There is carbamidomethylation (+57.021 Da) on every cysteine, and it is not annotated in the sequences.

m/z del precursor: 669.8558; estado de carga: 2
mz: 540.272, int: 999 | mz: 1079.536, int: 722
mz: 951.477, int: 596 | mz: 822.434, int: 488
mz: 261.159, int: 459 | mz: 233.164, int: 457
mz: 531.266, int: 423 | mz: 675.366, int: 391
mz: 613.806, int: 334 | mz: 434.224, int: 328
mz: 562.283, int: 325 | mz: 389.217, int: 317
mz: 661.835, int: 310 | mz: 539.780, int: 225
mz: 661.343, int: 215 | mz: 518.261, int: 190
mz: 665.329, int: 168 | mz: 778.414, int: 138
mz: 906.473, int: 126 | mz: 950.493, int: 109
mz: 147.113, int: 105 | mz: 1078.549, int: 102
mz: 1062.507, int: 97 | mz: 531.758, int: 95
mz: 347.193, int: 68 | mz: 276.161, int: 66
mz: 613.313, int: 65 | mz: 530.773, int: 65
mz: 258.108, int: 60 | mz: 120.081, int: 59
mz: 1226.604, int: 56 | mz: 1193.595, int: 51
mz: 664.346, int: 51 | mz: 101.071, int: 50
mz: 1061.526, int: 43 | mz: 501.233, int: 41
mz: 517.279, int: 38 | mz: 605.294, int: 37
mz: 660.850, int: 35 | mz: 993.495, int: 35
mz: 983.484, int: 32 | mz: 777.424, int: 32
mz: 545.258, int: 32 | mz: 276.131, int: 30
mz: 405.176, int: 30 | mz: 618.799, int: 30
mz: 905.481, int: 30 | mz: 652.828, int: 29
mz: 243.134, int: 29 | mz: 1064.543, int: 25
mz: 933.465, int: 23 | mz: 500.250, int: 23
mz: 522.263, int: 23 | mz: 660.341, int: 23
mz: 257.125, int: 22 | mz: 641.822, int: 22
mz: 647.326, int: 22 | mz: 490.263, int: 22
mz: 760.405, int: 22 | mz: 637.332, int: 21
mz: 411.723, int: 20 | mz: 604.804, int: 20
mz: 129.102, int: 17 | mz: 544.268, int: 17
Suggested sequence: LFQQFLQSAEK
Certainty: 0.99
Alternatives: nothing close
Modified residues: none
Formula: C62H95N15O18
Monoisotopic mass: 1337.6980 Da
Explained intensity: 51%
Bond coverage: 9 of 10
Precursor neutral mass: 1337.697 Da
Order taken from the database: A9-E10
Assignments: 147.11 y1; 347.19 y3; 434.22 y4; 562.28 y5; 675.37 y6; 822.43 y7; 411.72 y7^2; 950.49 y8; 1078.55 y9; 539.78 y9^2; 613.31 y10^2; 261.16 b2; 389.22 b3; 517.28 b4; 664.35 b5; 777.42 b6; 905.48 b7; 129.10 y1-H2O; 544.27 y5-H2O; 545.26 y5-NH3; 933.47 y8-NH3; 1061.53 y9-NH3; 530.77 y9-H2O^2; 531.27 y9-NH3^2; 604.80 y10-NH3^2; 500.25 b4-NH3; 760.41 b6-NH3; 233.16 a2; 660.85 p-H2O^2; 661.34 p-NH3^2; 257.13 int. QQ; 101.07 immonium Q; 120.08 immonium F

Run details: Fragmented by HCD. These are synthetic peptides, not a digest.